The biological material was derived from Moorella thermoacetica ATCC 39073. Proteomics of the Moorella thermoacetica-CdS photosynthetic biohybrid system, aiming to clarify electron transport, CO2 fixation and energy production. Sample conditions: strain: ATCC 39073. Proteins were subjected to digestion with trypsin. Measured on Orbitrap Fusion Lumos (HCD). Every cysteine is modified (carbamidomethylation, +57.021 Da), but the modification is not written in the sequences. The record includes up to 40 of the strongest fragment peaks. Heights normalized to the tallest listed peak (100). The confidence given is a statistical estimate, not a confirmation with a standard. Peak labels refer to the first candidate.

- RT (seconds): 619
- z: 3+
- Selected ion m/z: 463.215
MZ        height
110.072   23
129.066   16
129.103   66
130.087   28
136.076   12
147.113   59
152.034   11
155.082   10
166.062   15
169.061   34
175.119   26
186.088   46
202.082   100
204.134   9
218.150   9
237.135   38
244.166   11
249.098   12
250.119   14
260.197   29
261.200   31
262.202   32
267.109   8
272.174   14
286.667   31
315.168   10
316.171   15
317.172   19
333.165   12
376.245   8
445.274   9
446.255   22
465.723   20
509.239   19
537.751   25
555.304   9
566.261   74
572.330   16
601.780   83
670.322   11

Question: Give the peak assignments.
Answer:
  202.082 int(GGS)
  601.780 y13++
  566.261 y12++
  186.088 b2+
  169.061 b2-NH3+
  286.667 y5++
  175.119 y1+
  537.751 y11++
  465.723 y9++
  509.239 y10++
  572.330 y5+
  272.174 y2+
  670.322 y6-NH3+
  555.304 y5-NH3+

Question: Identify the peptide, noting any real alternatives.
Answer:
#1 GQAGGSGGEDSGRPR [99%]

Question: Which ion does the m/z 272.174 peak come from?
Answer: That peak, m/z 272.174, is y2+: the last 2 residues (PR), charge 1+.

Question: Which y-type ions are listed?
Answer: y1, y2, y5, y9, y10, y11, y12 and y13.